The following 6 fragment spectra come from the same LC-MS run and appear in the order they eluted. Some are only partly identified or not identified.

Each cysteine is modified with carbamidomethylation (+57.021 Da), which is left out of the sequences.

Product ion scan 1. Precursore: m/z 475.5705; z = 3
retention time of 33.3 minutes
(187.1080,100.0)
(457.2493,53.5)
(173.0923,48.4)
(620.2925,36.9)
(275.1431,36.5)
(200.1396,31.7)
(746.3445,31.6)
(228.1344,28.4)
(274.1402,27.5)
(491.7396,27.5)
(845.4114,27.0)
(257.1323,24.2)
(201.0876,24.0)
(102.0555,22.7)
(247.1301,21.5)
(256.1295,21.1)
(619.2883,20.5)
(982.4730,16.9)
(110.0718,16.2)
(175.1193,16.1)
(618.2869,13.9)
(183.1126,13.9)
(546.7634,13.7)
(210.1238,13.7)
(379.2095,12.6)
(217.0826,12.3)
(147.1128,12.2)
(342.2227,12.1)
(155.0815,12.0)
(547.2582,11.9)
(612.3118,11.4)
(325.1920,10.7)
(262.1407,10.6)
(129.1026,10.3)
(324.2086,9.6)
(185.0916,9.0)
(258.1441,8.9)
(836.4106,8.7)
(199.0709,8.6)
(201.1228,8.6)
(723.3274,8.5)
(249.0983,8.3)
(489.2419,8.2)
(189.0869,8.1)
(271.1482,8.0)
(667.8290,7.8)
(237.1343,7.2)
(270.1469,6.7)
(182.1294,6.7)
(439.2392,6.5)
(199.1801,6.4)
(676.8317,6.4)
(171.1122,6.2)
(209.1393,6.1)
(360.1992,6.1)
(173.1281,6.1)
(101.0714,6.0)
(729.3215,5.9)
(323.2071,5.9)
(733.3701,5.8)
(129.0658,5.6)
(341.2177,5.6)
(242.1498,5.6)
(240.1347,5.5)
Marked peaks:
m/z 175.1193: y1 +R
m/z 360.1992: y3 +NA
m/z 489.2419: y4 +E
m/z 618.2869: y5 +E
m/z 746.3445: y6 +Q
m/z 845.4114: y7 +V
m/z 982.4730: y8 +H
m/z 491.7396: y8++
m/z 612.3118: y10++ +LQ
m/z 676.8317: y11++ +E
m/z 201.0876: b2 +AE
m/z 729.3215: y6-NH3
m/z 546.7634: y9-H2O++
m/z 547.2582: y9-NH3++
m/z 667.8290: y11-H2O++
m/z 173.0923: a2
m/z 379.2095: internal LQH
m/z 101.0714: Imm-Q
m/z 102.0555: Imm-E
m/z 110.0718: Imm-H
m/z 619.2883: y5 iso1
Top candidate: AELQHVQEENAR via the M+1 peak
Confidence in the match: 0.99
Not ruled out: none close
Modified residues: none
Matched intensity: 35%
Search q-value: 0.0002
Protein: Transport and Golgi organization protein 1 homolog (MIA3, A0A8V0YZN6)
Residues: 1424-1435
Observed mass: 1423.690 Da (M+1 peak)

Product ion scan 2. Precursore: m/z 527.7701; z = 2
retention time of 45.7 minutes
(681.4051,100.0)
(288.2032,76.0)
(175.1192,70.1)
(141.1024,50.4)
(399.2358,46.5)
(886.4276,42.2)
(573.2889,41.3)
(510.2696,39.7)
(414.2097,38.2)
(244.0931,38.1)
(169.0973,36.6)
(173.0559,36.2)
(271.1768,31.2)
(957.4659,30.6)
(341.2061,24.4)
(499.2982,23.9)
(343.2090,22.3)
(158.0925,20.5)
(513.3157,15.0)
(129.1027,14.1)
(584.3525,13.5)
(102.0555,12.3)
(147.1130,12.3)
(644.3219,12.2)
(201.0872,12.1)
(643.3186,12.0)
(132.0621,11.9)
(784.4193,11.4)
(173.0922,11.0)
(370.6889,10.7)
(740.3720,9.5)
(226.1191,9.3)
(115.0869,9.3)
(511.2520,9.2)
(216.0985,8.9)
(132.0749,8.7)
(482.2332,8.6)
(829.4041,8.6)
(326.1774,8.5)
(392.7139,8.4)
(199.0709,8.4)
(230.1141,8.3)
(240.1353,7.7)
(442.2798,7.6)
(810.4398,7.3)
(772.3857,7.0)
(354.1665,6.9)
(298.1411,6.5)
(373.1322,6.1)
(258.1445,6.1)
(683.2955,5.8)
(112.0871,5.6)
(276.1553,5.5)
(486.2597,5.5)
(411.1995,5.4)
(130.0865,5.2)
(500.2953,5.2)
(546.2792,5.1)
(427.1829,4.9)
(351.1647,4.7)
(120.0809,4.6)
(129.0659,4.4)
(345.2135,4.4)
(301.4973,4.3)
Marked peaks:
m/z 175.1192: y1 +R
m/z 343.2090: y3 +PA
m/z 442.2798: y4 +V
m/z 513.3157: y5 +A
m/z 584.3525: y6 +A
m/z 681.4051: y7 +P
m/z 341.2061: y7++
m/z 173.0559: b2 +DG
m/z 244.0931: b3 +A
m/z 373.1322: b4 +E
m/z 158.0925: y1-NH3
m/z 216.0985: a3
m/z 240.1353: internal PAA
m/z 298.1411: internal AEP
m/z 102.0555: Imm-E
m/z 112.0871: Imm-R-NH3
Top candidate: DGAEPAAVPAR via the M+1 peak
Confidence in the match: 0.99
Not ruled out: none close
Modified residues: none
Matched intensity: 34%
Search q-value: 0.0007
Protein: Smoothelin (SMTN, A0A8V0ZU10)
Residues: 142-152
Observed mass: 1053.526 Da (M+1 peak)

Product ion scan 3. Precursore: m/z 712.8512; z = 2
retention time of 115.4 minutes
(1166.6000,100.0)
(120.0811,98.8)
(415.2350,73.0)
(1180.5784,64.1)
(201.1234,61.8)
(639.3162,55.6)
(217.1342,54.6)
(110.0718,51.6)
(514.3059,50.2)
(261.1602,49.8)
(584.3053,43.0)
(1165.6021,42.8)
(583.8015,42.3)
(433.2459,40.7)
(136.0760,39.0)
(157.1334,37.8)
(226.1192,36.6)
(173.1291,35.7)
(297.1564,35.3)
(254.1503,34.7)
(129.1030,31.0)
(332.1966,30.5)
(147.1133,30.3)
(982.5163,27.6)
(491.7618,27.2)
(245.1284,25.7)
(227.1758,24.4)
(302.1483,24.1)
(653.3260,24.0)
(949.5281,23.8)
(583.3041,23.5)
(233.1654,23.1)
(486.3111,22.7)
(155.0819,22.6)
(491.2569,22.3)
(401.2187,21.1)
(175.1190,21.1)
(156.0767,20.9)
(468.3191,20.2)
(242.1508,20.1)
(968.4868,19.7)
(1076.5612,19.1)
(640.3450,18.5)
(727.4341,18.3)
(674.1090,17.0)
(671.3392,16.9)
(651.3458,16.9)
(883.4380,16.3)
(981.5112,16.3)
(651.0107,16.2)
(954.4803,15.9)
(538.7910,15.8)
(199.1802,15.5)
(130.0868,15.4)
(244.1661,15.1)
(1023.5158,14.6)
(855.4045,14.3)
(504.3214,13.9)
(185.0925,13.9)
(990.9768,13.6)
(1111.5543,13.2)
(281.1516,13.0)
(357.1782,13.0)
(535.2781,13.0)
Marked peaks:
m/z 156.0767: y1 +H
m/z 883.4380: y8
m/z 954.4803: y9 +A
m/z 1180.5784: y11 +PE
m/z 639.3162: y12++ +P
m/z 245.1284: b2 +FP
m/z 217.1342: a2
m/z 110.0718: Imm-H
m/z 120.0811: Imm-F
m/z 136.0760: Imm-Y
Top candidate: FPPEASGYLHIGH
Confidence in the match: 0.60
Not ruled out: none close
Observed mass: 1423.688 Da

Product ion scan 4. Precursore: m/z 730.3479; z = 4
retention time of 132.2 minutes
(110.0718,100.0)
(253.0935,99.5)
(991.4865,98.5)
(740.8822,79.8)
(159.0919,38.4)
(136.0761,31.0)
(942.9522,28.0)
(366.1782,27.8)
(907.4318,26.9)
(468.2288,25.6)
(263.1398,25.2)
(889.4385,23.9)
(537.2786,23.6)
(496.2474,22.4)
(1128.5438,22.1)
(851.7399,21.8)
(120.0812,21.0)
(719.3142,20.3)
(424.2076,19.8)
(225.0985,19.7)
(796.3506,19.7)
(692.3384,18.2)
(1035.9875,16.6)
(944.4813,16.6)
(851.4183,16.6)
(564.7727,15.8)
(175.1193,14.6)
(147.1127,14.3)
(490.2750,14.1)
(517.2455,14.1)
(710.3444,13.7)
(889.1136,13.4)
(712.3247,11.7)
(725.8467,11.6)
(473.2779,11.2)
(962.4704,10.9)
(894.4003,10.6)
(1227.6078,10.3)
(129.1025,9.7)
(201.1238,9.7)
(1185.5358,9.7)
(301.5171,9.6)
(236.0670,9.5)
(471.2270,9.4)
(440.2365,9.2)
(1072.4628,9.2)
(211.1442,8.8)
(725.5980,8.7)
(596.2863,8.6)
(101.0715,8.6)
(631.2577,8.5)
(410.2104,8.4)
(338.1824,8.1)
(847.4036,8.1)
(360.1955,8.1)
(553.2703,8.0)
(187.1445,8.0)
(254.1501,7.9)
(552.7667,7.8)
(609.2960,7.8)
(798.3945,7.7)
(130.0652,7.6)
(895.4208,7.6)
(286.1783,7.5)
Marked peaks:
m/z 175.1193: y1 +R
m/z 338.1824: y2 +Y
m/z 537.2786: y5 +GAA
m/z 991.4865: y9
m/z 496.2474: y9++
m/z 1128.5438: y10 +H
m/z 564.7727: y10++
m/z 1227.6078: y11 +V
m/z 740.8822: y14++ +PGV
m/z 798.3945: y15++ +D
m/z 907.4318: y17++ +SM
m/z 942.9522: y18++ +A
m/z 1035.9875: y19++ +W
m/z 253.0935: b2 +DH
m/z 366.1782: b3 +L
m/z 609.2960: b6 +TAA
m/z 710.3444: b7 +T
m/z 847.4036: b8 +H
m/z 424.2076: b8++
m/z 517.2455: b9++ +W
m/z 552.7667: b10++ +A
m/z 596.2863: b11++ +S
m/z 719.3142: b13++ +MD
m/z 796.3506: b15++ +PG
m/z 895.4208: b17++ +VV
m/z 692.3384: b7-H2O
m/z 225.0985: a2
m/z 725.5980: prec-H2O++++
m/z 725.8467: prec-NH3++++
m/z 254.1501: internal PGV
m/z 286.1783: internal LTA
m/z 490.2750: internal PGVVH
m/z 110.0718: Imm-H
m/z 136.0761: Imm-Y
m/z 159.0919: Imm-W
m/z 553.2703: b10++ iso1
Top candidate: DHLTAATHWASMDPGVVHPELN[+0.9840]GAAYR via the M+1 peak
Confidence in the match: 0.90
Not ruled out: none close
Modified residues: deamidation on N22
Matched intensity: 71%
Protein: C-terminal binding protein 1 (CTBP1, A0A8V0Z2A2)
Residues: 335-361
Observed mass: 2917.362 Da (M+1 peak)

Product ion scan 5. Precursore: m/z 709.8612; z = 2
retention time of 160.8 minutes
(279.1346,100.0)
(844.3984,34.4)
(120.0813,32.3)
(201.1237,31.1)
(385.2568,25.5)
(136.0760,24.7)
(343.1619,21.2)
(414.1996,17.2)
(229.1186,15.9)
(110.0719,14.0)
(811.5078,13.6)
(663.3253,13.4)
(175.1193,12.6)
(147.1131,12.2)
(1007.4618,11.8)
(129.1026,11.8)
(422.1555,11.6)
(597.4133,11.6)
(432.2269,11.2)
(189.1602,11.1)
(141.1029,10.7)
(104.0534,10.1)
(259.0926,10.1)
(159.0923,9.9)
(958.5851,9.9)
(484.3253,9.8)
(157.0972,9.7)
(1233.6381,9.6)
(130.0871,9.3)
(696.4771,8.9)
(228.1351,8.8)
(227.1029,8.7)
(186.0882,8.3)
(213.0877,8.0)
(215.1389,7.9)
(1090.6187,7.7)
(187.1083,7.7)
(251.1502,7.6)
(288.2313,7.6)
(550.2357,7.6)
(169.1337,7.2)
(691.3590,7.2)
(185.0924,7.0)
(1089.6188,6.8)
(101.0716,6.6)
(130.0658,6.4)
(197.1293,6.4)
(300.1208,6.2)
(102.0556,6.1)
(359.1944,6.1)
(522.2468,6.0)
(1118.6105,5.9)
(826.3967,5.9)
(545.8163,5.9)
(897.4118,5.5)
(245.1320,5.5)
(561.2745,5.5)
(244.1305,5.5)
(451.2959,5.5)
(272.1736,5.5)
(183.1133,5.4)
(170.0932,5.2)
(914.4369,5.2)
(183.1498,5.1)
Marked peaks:
m/z 175.1193: y1 +R
m/z 385.2568: y3 +PL
m/z 484.3253: y4 +V
m/z 597.4133: y5 +L
m/z 696.4771: y6 +V
m/z 811.5078: y7 +D
m/z 958.5851: y8 +F
m/z 1118.6105: y9 +C
m/z 1233.6381: y10 +D
m/z 185.0924: b2 +SP
m/z 300.1208: b3 +D
m/z 157.0972: a2
m/z 120.0813: Imm-F
Top candidate: SPDCFDVLVPLR via the M+1 peak
Confidence in the match: 0.99
Not ruled out: none close
Modified residues: only the fixed ones
Matched intensity: 21%
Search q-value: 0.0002
Protein: ITPRIP like 2 (A0A8V0ZQV3)
Residues: 159-170
Observed mass: 1417.708 Da (M+1 peak)

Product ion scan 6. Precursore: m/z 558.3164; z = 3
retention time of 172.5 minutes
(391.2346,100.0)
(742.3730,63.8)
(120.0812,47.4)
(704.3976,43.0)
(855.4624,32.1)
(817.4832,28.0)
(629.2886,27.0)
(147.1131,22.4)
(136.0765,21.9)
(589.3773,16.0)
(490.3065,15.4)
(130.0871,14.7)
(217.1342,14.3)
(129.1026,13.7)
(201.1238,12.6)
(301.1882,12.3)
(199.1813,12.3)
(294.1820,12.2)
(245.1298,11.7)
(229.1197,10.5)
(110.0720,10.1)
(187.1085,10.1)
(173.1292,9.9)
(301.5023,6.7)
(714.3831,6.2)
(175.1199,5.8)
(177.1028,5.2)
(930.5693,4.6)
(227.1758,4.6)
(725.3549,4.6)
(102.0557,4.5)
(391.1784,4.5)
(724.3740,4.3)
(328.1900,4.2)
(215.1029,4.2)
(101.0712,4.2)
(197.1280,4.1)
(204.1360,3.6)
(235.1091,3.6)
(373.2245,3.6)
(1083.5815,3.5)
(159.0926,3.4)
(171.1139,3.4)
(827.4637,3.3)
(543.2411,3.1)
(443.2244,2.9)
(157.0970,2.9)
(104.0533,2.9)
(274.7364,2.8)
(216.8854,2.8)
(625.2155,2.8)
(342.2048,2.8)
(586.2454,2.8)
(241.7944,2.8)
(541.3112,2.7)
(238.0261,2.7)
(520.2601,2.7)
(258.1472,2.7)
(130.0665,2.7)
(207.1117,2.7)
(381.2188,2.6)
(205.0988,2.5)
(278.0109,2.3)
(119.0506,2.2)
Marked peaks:
m/z 147.1131: y1 +K
m/z 294.1820: y2 +F
m/z 391.2346: y3 +P
m/z 490.3065: y4 +V
m/z 589.3773: y5 +V
m/z 704.3976: y6 +D
m/z 817.4832: y7 +L
m/z 930.5693: y8 +L
m/z 443.2244: b4
m/z 629.2886: b6 +EG
m/z 742.3730: b7 +L
m/z 855.4624: b8 +L
m/z 1083.5815: b10 +LD
m/z 129.1026: y1-H2O
m/z 130.0871: y1-NH3
m/z 373.2245: y3-H2O
m/z 724.3740: b7-H2O
m/z 725.3549: b7-NH3
m/z 714.3831: a7
m/z 827.4637: a8
m/z 171.1139: internal GL
m/z 187.1085: internal DV-CO
m/z 197.1280: internal VP
m/z 199.1813: internal LL-CO
m/z 201.1238: internal LD-CO
m/z 215.1029: internal DV
m/z 217.1342: internal PF-CO
m/z 227.1758: internal LL
m/z 229.1197: internal LD
m/z 245.1298: internal PF
m/z 328.1900: internal LDV
m/z 342.2048: internal LLD
m/z 101.0712: Imm-Q
m/z 102.0557: Imm-E
m/z 120.0812: Imm-F
Top candidate: KAQDEGLLLDVVPFK via the M+1 peak
Confidence in the match: 0.99
Not ruled out: none close
Modified residues: none
Matched intensity: 81%
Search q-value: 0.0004
Protein: Trifunctional enzyme subunit beta, mitochondrial (HADHB, A0A8V0YB71)
Residues: 274-288
Observed mass: 1671.927 Da (M+1 peak)

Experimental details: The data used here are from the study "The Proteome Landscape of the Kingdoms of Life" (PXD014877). Sample details: organism: Gallus gallus; fraction: high-pH fraction 7. enzyme=trypsin. The instrument was Q Exactive, and the fragmentation method was HCD.